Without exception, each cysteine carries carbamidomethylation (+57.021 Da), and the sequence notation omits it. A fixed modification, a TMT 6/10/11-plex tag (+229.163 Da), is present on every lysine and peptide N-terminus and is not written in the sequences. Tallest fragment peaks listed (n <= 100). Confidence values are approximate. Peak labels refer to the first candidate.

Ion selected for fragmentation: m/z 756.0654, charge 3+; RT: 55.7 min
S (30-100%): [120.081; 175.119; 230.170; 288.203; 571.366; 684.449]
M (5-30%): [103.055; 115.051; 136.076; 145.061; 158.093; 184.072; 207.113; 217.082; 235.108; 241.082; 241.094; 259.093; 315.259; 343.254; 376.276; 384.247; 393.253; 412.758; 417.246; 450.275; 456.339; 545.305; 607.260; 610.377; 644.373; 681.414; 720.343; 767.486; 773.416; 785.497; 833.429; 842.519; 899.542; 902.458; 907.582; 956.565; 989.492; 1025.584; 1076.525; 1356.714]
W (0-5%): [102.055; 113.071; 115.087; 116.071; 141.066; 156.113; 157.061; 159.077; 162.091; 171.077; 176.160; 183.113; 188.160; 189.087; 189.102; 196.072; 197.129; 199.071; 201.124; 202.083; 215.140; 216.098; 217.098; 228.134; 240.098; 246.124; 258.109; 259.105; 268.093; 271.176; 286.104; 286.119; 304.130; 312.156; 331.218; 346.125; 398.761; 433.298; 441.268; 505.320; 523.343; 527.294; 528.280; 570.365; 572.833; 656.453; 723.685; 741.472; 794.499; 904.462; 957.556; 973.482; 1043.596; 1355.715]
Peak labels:
- imm E, 102.055
- internal GG, 115.051
- imm F, 120.081
- internal TG-H2O, 141.066
- internal GS, 145.061
- y1-NH3, 158.093
- internal TG, 159.077
- y1, 175.119
- internal GGS-H2O, 184.072
- internal SE-CO, 189.087
- internal IT-H2O, 197.129
- internal SE-H2O, 199.071
- internal GGS, 202.083
- internal SF-CO, 207.113
- internal IT, 215.140
- internal TGG, 216.098
- internal SE, 217.082
- internal SF-H2O, 217.098
- internal VQ, 228.134
- cleaved tag, 230.170
- internal SF, 235.108
- internal QE-H2O, 240.098
- internal EE-H2O, 241.082
- internal QE, 258.109
- internal EE, 259.093
- internal GGGS, 259.105
- y2-NH3, 271.176
- y2, 288.203
- a1, 315.259
- b1, 343.254
- internal SEE, 346.125
- y3, 417.246
- b2, 456.339
- y4-H2O, 527.294
- y4-NH3, 528.280
- y4, 545.305
- b3, 571.366
- y5, 644.373
- a4, 656.453
- b4, 684.449
- b5-H2O, 767.486
- y6, 773.416
- b5, 785.497
- b6, 842.519
- b7, 899.542
- y7, 902.458
- b8, 956.565
- y8, 989.492
- b9-H2O, 1025.584
- b9, 1043.596
- y9, 1076.525
Plausible peptides:
  IIDITGGGSFSSEEVQELR: 99%
Molecular formula: C95[13C]4H161N24[15N]O35
Theoretical neutral mass: 2265.1691 Da
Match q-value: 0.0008
Protein: Phosphorylase b kinase gamma catalytic chain, skeletal muscle/heart isoform (Phkg1, P07934)
Location: 50-68
Species: Mus musculus
Observed mass: 2265.174 Da
Stretches of unproven order: none

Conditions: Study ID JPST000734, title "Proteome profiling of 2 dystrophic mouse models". The biological material was derived from Mus musculus. Recorded for this sample: strain: C57BL/6 background; material: tibialis anterior muscle; health: mixed: healthy and Duchenne muscular dystrophy models; multiplexed genotypes: wild type, mdx, mdx52 (3 mice each); fraction: IEF fraction 14. The proteins had been digested by trypsin. Mass spectrometer: Q Exactive. Fragmentation method: HCD.